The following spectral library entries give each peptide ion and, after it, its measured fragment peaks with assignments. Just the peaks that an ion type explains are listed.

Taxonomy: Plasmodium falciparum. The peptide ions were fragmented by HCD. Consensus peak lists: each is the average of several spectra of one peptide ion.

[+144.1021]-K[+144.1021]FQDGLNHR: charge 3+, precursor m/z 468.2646
145.108, 19 = cleaved tag
158.092, 7 = y1-NH3
175.119, 18 = y1
209.156, 9 = b1 2+
312.178, 7 = y2
346.721, 36 = b3 2+
395.721, 15 = b4-NH3 2+
404.234, 82 = b4 2+
426.221, 21 = y3
432.745, 23 = b5 2+
462.260, 20 = prec-H2O 3+
462.591, 38 = prec-NH3 3+
539.306, 10 = y4
546.310, 20 = b7 2+
579.299, 10 = y5-NH3
596.327, 100 = y5
614.839, 10 = b8 2+
711.354, 32 = y6
807.461, 9 = b4
822.387, 7 = y7-NH3
839.413, 6 = y7
864.485, 6 = b5
Confidence: firm, 99%

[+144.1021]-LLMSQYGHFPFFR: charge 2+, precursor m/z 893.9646
110.071, 33 = H immonium
136.076, 44 = Y immonium
145.107, 30 = cleaved tag
371.277, 25 = b2
502.316, 27 = b3
549.285, 18 = y4-NH3
566.310, 100 = y4
571.342, 26 = b4-H2O
589.355, 20 = b4
699.403, 18 = b5-H2O
713.378, 34 = y5
717.414, 23 = b5
907.457, 42 = y7
Confidence: firm, 99%

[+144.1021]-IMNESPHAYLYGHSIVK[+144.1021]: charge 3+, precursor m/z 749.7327
110.071, 28 = H immonium
136.076, 14 = Y immonium
145.109, 16 = cleaved tag
195.087, 8 = internal GH
207.124, 18 = internal PH-CO
235.119, 18 = internal PH
291.215, 69 = y1
390.284, 62 = y2
477.235, 100 = b7 2+
503.276, 20 = b3
503.367, 33 = y3
512.753, 70 = b8 2+
590.399, 73 = y4
594.286, 68 = b9 2+
612.346, 8 = y9 2+
632.321, 36 = b4
650.827, 23 = b10 2+
701.340, 36 = b5-H2O
719.351, 49 = b5
727.460, 25 = y5
732.360, 17 = b11 2+
743.730, 10 = prec-H2O 3+
764.924, 10 = y12 2+
784.482, 34 = y6
798.391, 9 = b6-H2O
816.402, 13 = b6
947.544, 29 = y7
995.502, 8 = y16 2+
1060.624, 11 = y8
Confidence: firm, 99%

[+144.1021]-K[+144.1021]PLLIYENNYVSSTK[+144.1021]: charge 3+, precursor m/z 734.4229
136.076, 47 = Y immonium
145.108, 11 = cleaved tag
211.145, 5 = internal PL
229.094, 6 = internal NN
265.119, 5 = internal YE-CO
291.216, 40 = y1
293.114, 7 = internal YE
314.225, 24 = b3 2+
370.768, 46 = b4 2+
392.263, 25 = y2
407.157, 5 = internal YEN
417.307, 20 = b1
427.310, 30 = b5 2+
479.296, 28 = y3
508.842, 13 = b6 2+
548.318, 6 = y4-H2O
566.328, 100 = y4
573.363, 21 = b7 2+
627.445, 20 = b3
630.386, 21 = b8 2+
665.397, 52 = y5
678.895, 8 = b9-NH3 2+
687.407, 20 = b9 2+
712.535, 8 = a4
740.529, 45 = b4
828.459, 14 = y6
853.613, 34 = b5
942.502, 7 = y7
1016.678, 7 = b6
Confidence: firm, 99%

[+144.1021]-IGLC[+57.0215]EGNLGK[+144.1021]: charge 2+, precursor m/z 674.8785
145.109, 100 = cleaved tag
230.198, 17 = a1
258.193, 20 = b1
290.081, 7 = internal C[+57.0215]E
291.215, 61 = y1
348.237, 75 = y2
400.305, 38 = a3
428.300, 27 = b3
461.146, 5 = internal C[+57.0215]EGN
461.321, 30 = y3
560.336, 6 = a4
575.365, 10 = y4
588.330, 12 = b4
632.385, 39 = y5
665.873, 10 = prec-H2O 2+
666.370, 14 = prec-NH3 2+
689.378, 5 = a5
717.373, 11 = b5
743.417, 5 = y6-H2O
761.428, 17 = y6
774.396, 5 = b6
904.433, 5 = y7-NH3
921.459, 25 = y7
1001.521, 5 = b8
1034.541, 6 = y8
1074.540, 5 = y9-NH3
1091.563, 24 = y9
Confidence: firm, 99%